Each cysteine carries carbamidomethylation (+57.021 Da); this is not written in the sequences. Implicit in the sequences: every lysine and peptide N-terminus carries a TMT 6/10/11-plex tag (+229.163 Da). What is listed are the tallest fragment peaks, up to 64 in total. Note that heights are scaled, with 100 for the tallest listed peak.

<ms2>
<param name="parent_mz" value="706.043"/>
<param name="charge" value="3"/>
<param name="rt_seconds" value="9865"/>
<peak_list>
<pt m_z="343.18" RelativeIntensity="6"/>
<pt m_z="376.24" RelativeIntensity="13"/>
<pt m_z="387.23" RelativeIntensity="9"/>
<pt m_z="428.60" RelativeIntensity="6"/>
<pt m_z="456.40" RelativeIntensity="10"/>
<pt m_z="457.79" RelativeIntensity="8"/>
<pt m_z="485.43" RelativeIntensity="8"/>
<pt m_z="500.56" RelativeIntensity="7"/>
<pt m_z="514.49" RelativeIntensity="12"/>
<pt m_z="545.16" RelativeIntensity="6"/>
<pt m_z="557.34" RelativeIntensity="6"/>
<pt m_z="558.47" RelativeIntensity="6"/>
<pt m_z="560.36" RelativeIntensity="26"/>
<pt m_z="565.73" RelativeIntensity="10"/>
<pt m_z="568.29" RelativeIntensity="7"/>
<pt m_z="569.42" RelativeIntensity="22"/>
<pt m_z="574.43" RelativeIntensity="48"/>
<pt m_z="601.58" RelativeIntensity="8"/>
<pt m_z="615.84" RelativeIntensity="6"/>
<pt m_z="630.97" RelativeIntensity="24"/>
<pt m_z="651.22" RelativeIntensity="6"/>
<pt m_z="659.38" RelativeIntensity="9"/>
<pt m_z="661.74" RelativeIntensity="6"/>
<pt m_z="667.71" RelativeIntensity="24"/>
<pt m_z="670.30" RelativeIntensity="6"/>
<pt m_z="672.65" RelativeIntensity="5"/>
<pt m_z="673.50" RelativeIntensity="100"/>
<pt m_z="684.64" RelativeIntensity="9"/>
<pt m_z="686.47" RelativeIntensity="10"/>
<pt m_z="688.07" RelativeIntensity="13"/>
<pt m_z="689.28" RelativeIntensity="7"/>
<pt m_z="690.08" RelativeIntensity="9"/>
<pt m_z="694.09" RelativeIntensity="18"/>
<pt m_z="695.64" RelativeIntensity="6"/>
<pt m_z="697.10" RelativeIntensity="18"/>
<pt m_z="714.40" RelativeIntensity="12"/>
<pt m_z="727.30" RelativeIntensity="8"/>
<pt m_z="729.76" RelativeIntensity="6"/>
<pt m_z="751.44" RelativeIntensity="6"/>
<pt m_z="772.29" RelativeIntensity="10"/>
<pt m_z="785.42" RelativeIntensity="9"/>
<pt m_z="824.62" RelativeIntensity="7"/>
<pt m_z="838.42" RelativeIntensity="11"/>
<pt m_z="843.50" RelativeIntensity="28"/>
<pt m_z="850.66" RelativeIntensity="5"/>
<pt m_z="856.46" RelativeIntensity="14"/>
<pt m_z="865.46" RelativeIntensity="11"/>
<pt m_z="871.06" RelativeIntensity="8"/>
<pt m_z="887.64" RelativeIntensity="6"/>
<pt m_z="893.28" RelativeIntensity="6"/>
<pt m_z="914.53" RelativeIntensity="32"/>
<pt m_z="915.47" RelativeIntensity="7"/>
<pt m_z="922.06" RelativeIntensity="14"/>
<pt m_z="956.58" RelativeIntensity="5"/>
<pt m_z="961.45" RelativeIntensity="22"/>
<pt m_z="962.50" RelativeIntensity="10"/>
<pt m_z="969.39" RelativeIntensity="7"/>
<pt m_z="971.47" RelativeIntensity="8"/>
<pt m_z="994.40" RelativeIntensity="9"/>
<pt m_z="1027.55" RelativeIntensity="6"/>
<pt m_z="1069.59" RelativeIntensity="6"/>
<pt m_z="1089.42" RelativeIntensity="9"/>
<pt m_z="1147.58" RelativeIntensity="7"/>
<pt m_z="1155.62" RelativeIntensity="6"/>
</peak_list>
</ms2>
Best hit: TAASVLNNFIES(+79.97)PSK
Probability correct: 0.90
Also possible: TAASVLNNFIESPS(+79.97)K (0.05)
The doubt is over which residue is modified.
Chemical formula: C85[13C]8H153N20[15N]2O31P | Calculated mass: 2115.1019 Da | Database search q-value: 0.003 | Protein match: Methylcytosine dioxygenase TET2 (TET2, Q6N021) | Taxon: Homo sapiens | Observed mass: 2115.107 Da
Assignments (top candidate):
  376.24 y1
  485.43 y6^2+
  560.36 y3 or b4
  574.43 b9^2+
  615.84 y8^2+
  630.97 b10^2+
  659.38 b5
  673.50 prec-98^3+
  686.47 b11-18^2+
  727.30 y4
  838.42 y5-18
  856.46 y5
  871.06 b14^2+
  969.39 y6
  1147.58 b9

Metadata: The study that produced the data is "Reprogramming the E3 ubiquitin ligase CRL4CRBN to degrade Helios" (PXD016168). Sample from Homo sapiens. Recorded for this sample: run type: fraction series; strain: Jurkat; material: cells; health: T-cell acute lymphoblastic leukemia cell line; time: 4 hours; tmt channels: vehicle (DMSO) x3, ALV1 1 µM, ALV2 1 µM; fraction: 3. Digestion of the proteins employed trypsin. MS instrument: Orbitrap Fusion Lumos | fragmentation: CID. Low-resolution MS/MS; allow 0.5 m/z on fragment masses.